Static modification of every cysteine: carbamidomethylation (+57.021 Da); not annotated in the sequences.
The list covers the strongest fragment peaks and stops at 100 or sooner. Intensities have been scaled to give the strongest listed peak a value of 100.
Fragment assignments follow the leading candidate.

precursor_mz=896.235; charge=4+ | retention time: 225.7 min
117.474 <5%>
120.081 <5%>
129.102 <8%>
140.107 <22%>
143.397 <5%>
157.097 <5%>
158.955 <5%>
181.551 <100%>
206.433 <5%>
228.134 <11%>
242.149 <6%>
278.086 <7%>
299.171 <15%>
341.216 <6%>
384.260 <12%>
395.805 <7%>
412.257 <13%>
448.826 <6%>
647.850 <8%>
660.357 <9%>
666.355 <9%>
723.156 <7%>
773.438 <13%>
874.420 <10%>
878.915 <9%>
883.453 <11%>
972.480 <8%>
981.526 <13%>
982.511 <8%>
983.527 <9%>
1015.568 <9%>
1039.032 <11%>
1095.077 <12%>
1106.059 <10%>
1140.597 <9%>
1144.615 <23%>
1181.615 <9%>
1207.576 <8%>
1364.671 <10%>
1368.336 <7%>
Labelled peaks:
ion	m/z
y5	660.36
y6 +I	773.44
y20^2	1095.08
y21^2 +V	1144.62
b2 +GV	157.10
b3 +A	228.13
b4 +A	299.17
b5 +L	412.26
b10	883.45
b11 +V	982.51
b13 +QA	1181.62
y3-H2O	384.26
a2	129.10
VAA internal	242.15
Proposed sequence: GVAALTSDPAVQAIVLDTASDVLDKASSLIEEAK[Propionyl]K
Match confidence: 0.35
Precursor neutral mass: 3580.911 Da

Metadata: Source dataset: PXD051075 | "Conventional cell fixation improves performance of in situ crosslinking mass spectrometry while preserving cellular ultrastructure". Species listed for the study: Escherichia coli and Homo sapiens. Sample conditions: strain: A549; material: cells; treatment: 4% formaldehyde fixation; dose: 1 mM labeling reagent; time: 30 min labeling; medium: Ham's F-12K with 10% FBS. Protease used: trypsin. Measured on Orbitrap Eclipse (HCD).